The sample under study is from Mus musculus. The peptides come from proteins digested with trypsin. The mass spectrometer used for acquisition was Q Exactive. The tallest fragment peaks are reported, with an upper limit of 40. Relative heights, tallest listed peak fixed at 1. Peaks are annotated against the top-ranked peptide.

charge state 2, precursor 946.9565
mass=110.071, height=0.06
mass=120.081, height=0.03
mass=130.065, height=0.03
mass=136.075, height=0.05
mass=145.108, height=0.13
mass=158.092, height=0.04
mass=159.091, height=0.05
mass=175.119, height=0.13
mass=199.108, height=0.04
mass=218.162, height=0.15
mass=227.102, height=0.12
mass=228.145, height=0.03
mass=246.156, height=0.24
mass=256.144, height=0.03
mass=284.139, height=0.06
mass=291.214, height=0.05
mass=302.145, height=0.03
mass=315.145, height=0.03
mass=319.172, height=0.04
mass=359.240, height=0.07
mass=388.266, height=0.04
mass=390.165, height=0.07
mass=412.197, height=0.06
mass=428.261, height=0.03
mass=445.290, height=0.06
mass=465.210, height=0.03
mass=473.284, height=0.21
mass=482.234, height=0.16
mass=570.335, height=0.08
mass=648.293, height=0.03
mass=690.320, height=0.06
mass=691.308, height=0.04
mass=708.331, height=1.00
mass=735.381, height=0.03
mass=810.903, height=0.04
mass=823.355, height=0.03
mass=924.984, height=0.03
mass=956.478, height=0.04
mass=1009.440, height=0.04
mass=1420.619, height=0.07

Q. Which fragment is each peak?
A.
y1: 175.119
y3: 319.172
y4: 482.234
y6: 708.331
y7: 823.355
y8: 1009.440
y11: 1420.619
b1: 246.156
b2: 359.240
b3: 473.284
b4: 570.335
y1-NH3: 158.092
y3-NH3: 302.145
y4-NH3: 465.210
y6-H2O: 690.320
y6-NH3: 691.308
a1: 218.162
a3: 445.290
internal PE-CO: 199.108
internal PE: 227.102
internal PW-CO: 256.144
internal PW: 284.139
internal WQ: 315.145
internal PEY: 390.165
internal PWQ: 412.197
Imm-Y: 136.075
Imm-W: 159.091
whole tag: 145.108

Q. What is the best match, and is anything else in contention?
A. [iTRAQ4plex]-TINPWQWDPEYSGR
Match probability: 99%

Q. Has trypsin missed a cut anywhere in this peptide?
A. No.